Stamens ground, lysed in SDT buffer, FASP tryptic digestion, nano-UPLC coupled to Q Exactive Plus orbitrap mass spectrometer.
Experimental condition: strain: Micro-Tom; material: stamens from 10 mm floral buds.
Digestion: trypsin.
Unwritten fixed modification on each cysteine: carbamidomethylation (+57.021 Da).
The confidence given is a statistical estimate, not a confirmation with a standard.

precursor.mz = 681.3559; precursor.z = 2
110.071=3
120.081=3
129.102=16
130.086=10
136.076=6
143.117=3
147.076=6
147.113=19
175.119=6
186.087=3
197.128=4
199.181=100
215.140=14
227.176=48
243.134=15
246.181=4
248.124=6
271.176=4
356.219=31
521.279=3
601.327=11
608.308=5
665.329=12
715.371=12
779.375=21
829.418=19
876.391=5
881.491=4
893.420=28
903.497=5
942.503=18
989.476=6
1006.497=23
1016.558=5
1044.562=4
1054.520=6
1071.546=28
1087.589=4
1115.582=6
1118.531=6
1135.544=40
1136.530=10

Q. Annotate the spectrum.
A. 147.113 = y1 +K, 246.181 = y2 +V, 521.279 = y4 +M(+15.99)Q, 608.308 = y5 +S, 665.329 = y6 +G, 779.375 = y7 +N, 893.420 = y8 +N, 1006.497 = y9 +L, 1135.544 = y10 +E, 227.176 = b2 +II, 356.219 = b3 +E, 129.102 = y1-H2O, 130.086 = y1-NH3, 715.371 = y7-CH4SO, 829.418 = y8-CH4SO, 876.391 = y8-NH3, 942.503 = y9-CH4SO, 989.476 = y9-NH3, 1071.546 = y10-CH4SO, 1118.531 = y10-NH3, 199.181 = a2, 215.140 = int. IE-CO, 243.134 = int. IE

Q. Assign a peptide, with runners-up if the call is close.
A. IIELNNGSM(+15.99)QVK
Certainty: 99%
Next best: none close

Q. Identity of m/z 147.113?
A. m/z 147.113 is assigned as y1, that is, the last residue (K), charge 1+.